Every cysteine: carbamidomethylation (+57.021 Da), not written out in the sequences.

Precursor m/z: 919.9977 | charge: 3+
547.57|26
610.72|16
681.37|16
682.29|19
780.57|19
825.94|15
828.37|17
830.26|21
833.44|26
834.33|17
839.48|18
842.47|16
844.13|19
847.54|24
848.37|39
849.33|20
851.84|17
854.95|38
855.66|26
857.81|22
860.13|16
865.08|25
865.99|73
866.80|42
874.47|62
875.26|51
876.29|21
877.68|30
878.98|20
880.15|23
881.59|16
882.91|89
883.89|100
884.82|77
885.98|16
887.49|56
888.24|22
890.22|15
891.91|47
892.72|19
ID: LQEEGGGSDEEETGS[Phospho]PSEDGM[Oxidation]QS[Phospho]AR
Confidence: 0.25
Competing matches: LQEEGGGS[Phospho]DEEETGS[Phospho]PSEDGM[Oxidation]QSAR (0.15); LQEEGGGSDEEETGS[Phospho]PS[Phospho]EDGM[Oxidation]QSAR (0.10)
Same sequence; the site is what is uncertain.
Assigned peaks under the best match:
547.57|26 unassigned
610.72|16 unassigned
681.37|16 b(13)++
682.29|19 unassigned
780.57|19 unassigned
825.94|15 unassigned
828.37|17 unassigned
830.26|21 unassigned
833.44|26 unassigned
834.33|17 unassigned
839.48|18 unassigned
842.47|16 unassigned
844.13|19 unassigned
847.54|24 unassigned
848.37|39 unassigned
849.33|20 unassigned
851.84|17 unassigned
854.95|38 unassigned
855.66|26 unassigned
857.81|22 unassigned
860.13|16 y(7)
865.08|25 unassigned
865.99|73 unassigned
866.80|42 unassigned
874.47|62 unassigned
875.26|51 unassigned
876.29|21 unassigned
877.68|30 unassigned
878.98|20 y(15)++
880.15|23 unassigned
881.59|16 unassigned
882.91|89 unassigned
883.89|100 unassigned
884.82|77 unassigned
885.98|16 unassigned
887.49|56 precursor-H3PO4+++
888.24|22 unassigned
890.22|15 unassigned
891.91|47 unassigned
892.72|19 unassigned

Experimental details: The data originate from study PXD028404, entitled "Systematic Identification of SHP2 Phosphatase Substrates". Sample organism: Homo sapiens. Recorded for this sample: strain: HEK293 SHP2 knockout; material: cells; genotype: SHP2 C459S/D425A substrate-trapping mutant; treatment: EGF. enzyme=trypsin. Instrument used: LTQ Orbitrap Velos. Fragmentation used: CID. Expect fragment mass errors of up to 0.5 m/z.